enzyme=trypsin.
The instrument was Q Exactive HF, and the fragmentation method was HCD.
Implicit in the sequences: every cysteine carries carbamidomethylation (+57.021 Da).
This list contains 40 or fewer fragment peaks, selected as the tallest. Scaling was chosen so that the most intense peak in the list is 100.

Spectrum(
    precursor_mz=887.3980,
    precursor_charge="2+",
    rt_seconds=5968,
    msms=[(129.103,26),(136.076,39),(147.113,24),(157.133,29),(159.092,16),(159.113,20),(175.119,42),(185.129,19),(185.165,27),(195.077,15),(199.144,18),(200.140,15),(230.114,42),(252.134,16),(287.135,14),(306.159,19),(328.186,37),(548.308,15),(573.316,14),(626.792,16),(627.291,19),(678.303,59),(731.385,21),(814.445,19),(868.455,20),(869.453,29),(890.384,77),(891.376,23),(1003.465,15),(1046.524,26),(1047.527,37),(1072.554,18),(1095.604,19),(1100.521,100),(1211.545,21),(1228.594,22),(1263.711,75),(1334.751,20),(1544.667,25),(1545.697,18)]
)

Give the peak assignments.
| m/z | ion |
|---|---|
| 175.12 | y(1) +R |
| 306.16 | y(2) +M |
| 678.30 | y(5) +GWE |
| 890.38 | y(7) +PD |
| 1003.47 | y(8) +L |
| 1100.52 | y(9) +P |
| 1544.67 | y(14) |
| 230.11 | b(2) +TQ |
| 287.14 | b(3) +G |
| 1211.55 | y(10)-NH3 |
| 159.09 | Imm-W |

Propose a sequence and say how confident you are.
TQGGSDQPLPDGWEMR
Est. probability: 99%

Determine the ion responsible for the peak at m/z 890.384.
m/z 890.384 corresponds to y(7), i.e. the last 7 residues (PDGWEMR), charge 1+.